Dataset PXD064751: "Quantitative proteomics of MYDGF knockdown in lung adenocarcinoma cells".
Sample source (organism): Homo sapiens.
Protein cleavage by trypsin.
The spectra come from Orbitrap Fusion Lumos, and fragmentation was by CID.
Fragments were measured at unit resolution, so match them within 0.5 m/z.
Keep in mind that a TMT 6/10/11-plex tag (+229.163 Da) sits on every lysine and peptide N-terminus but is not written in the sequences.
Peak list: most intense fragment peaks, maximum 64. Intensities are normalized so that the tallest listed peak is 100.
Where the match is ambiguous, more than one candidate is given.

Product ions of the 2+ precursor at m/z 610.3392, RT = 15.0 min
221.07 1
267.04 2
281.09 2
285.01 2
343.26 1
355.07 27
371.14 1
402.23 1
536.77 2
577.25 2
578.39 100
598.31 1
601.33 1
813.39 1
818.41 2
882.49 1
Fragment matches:
402.23 → y3
818.41 → b5
Peptide call: LM[Oxidation]AQEQVR (fairly confident, 90%)
Calculated monoisotopic mass: 1218.6593 Da; Precursor mass error: +3.7 ppm; Explained intensity: 2%; Neutral mass: 1218.664 Da; Order taken from the database: L1-E5, Q6-R8